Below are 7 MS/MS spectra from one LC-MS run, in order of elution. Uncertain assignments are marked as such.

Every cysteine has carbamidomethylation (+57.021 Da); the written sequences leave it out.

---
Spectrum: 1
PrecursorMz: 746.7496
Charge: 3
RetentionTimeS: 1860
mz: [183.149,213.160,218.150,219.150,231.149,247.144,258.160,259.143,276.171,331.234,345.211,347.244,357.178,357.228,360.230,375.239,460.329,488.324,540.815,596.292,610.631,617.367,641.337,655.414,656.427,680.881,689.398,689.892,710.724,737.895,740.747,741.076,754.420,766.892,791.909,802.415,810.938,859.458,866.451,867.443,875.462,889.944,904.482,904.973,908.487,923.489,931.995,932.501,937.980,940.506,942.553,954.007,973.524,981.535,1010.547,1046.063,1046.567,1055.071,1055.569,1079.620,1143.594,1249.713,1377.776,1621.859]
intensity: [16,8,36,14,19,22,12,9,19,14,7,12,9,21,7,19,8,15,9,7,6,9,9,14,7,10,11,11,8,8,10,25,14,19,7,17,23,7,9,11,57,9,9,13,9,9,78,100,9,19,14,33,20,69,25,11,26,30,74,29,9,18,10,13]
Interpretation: KFVIENEQGLHMRPAGVLAK picked at isotope +1
Probability: 99%
Alternatives: none in contention
Molecular formula: C100H165N29O27S
Ions assigned:
932.501 → y17++ isotope
931.995 → y17++
1055.569 → y19++ isotope
981.535 → y18++
875.462 → y16++
218.150 → y2
954.007 → b17++
1055.071 → y19++
1079.620 → y10
1046.567 → y19-NH3++
741.076 → parent-NH3+++ isotope
1010.547 → b18++
810.938 → y15++
247.144 → FV internal
357.228 → b3-H2O
276.171 → b2
375.239 → b3
1249.713 → y12
802.415 → y15-NH3++
488.324 → b4
942.553 → y9
655.414 → y7
219.150 → FV-CO internal
331.234 → y3
347.244 → a3
258.160 → b2-H2O
867.443 → b15-NH3++
1046.063 → b19++
689.398 → y13++
680.881 → y13-NH3++
1377.776 → y13
740.747 → parent-NH3+++
866.451 → y16-H2O++
923.489 → y17-NH3++
357.178 → IEN internal
617.367 → b5
259.143 → b2-NH3
460.329 → a4
213.160 → VI internal
791.909 → b13++
360.230 → FVI internal

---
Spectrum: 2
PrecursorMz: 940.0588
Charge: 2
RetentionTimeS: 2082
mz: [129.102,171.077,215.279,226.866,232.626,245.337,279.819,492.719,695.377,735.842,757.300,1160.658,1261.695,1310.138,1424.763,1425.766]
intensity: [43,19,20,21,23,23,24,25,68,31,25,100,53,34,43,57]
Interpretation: LKIVYTPLHGTGNLPVR picked at isotope +1
Probability: 55%
Alternatives: none in contention
Ions assigned:
1160.658 → y11
1425.766 → y13 isotope
1261.695 → y12
1424.763 → y13

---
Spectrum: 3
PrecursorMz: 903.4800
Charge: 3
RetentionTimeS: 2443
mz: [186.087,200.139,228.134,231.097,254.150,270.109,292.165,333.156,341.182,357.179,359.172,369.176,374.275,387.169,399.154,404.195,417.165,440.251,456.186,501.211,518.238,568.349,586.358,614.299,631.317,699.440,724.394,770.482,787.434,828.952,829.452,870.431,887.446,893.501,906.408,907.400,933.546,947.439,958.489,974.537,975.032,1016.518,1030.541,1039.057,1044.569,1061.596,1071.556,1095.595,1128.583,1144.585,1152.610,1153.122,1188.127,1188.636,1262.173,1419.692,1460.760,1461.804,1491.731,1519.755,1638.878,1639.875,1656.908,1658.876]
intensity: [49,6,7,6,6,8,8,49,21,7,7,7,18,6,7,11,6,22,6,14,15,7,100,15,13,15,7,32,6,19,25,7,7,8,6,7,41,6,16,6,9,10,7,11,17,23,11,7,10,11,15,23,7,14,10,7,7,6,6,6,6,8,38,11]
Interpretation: ANFANIEYKPVGDVQQYAIPDKVK picked at isotope +1
Probability: 99%
Alternatives: none in contention
Molecular formula: C124H191N31O37
Ions assigned:
586.358 → y5
186.087 → b2
333.156 → b3
933.546 → y8
1656.908 → y15
770.482 → y7
829.452 → y15++ isotope
1061.596 → y9
1153.122 → y20++ isotope
440.251 → PDKV internal
341.182 → PDK internal
828.952 → y15++
374.275 → y3
1044.569 → y9-NH3
518.238 → b5
699.440 → y6
1152.610 → y20++
614.299 → b6-NH3
501.211 → b5-NH3
1188.636 → y21++ isotope
631.317 → b6
404.195 → b4
1039.057 → y18++
975.032 → y17++ isotope
292.165 → YK internal
1639.875 → y15-NH3
357.179 → NIE internal
1188.127 → y21++
1419.692 → b13
568.349 → y5-H2O
228.134 → NI internal
1095.595 → y19++
1460.760 → y13
1030.541 → y18-NH3++
369.176 → PVGD internal
387.169 → b4-NH3
906.408 → b8-NH3
254.150 → PVG internal
200.139 → NI-CO internal
974.537 → y17++
1638.878 → y15-H2O

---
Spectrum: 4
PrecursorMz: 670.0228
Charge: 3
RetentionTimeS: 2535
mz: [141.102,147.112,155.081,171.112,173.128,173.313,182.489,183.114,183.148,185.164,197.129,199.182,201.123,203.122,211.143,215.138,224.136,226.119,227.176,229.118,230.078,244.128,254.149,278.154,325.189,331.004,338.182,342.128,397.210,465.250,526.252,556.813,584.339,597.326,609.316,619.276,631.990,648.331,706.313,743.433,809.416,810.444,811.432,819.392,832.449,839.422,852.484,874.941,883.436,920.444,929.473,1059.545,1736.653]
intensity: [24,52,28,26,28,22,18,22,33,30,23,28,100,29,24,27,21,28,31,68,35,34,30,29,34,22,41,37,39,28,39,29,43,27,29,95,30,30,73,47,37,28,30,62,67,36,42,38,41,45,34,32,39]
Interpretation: IKDNLKLDFTISPEDMK picked at isotope +1
Probability: 99%
Alternatives: none in contention
Molecular formula: C89H147N21O29S
Ions assigned:
619.276 → y5
706.313 → y6
819.392 → y7
147.112 → y1
743.433 → b13++
920.444 → y8
584.339 → b5
883.436 → y15++
874.941 → y15-NH3++
342.128 → PED internal
631.990 → y16+++
278.154 → y2

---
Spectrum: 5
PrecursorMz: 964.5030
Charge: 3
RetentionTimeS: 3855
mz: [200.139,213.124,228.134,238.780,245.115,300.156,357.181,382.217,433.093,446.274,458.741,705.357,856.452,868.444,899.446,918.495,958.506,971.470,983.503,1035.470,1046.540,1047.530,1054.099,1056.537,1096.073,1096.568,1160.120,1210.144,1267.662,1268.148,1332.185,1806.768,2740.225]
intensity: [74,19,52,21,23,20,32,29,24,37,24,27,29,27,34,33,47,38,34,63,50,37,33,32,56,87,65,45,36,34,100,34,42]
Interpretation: NIEDVKVEECLGLLTFLPMEEVRR picked at isotope +2
Probability: 90%
Alternatives: none in contention
Molecular formula: C126H209N33O40S2
Ions assigned:
1096.568 → y18++ isotope
200.139 → a2
1160.120 → y19++
1096.073 → y18++
228.134 → b2
1046.540 → y17++
899.446 → y7-NH3
357.181 → b3
1056.537 → b9
458.741 → y7++

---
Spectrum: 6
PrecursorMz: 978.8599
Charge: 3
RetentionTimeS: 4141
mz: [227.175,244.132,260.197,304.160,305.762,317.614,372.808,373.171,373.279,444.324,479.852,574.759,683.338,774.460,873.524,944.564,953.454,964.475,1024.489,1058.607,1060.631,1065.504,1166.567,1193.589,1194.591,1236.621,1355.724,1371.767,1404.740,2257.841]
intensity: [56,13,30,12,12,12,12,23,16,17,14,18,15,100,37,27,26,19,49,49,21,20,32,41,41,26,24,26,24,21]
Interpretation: IIVAYNM(+15.99)DKEPVTAAELNAVGAMAALLK picked at isotope +2
Probability: 90%
Alternatives: none in contention
Molecular formula: C130H218N32O40S2
Ions assigned:
774.460 → y8
227.175 → b2
1058.607 → y11
1194.591 → b10 isotope
1193.589 → b10
873.524 → y9
260.197 → y2
944.564 → y10
1236.621 → b24-NH3++
1371.767 → y14
373.171 → DKE internal
444.324 → y4
373.279 → y3

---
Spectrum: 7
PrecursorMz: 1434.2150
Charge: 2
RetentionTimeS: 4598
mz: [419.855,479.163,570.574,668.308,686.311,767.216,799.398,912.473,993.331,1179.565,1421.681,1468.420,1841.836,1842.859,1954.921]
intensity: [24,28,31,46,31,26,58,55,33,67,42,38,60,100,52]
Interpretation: IAWEADLLISEGFIEPHFFAGFSGGR picked at isotope +1
Probability: 60%
Alternatives: none in contention
Ions assigned:
1179.565 → y11
1841.836 → y17
799.398 → b7
912.473 → b8
1954.921 → y18
668.308 → b6-H2O
1421.681 → y13
686.311 → b6

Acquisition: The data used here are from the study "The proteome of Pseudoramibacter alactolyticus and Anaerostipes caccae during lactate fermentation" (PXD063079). The study's record names Anaerostipes caccae and Pseudoramibacter alactolyticus. The sample: material: cells; time: mid-exponential phase. Digestion protease: trypsin. MS instrument: Q Exactive | fragmentation: HCD.